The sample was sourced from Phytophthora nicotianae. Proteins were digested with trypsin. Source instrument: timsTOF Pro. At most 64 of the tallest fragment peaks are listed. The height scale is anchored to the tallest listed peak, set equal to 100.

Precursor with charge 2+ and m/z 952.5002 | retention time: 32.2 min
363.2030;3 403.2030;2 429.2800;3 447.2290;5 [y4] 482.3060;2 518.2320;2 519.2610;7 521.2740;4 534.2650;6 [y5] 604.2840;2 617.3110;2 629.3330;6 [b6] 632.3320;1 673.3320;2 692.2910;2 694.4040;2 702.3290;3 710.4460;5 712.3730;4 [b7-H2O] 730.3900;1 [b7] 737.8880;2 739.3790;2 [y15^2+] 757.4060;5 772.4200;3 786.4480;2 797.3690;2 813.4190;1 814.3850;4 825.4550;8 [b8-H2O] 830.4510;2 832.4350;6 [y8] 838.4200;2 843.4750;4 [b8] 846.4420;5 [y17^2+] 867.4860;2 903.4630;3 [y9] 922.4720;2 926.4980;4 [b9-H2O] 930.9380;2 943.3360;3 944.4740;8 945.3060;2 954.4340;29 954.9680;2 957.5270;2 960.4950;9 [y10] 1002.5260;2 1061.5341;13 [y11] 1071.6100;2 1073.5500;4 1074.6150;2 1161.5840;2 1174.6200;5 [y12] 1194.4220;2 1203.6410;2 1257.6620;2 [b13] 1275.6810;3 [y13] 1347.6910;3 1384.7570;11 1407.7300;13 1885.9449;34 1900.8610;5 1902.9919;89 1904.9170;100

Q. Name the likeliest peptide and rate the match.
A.
- VIVDMATLTGAQGISTGNR	near certain

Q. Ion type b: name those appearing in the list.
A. b6, b7, b8 and b13.

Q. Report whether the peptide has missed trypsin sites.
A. Missed cleavages: none.

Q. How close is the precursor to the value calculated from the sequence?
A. Using the theoretical m/z of 952.4989, one obtains an error of +1.3 ppm.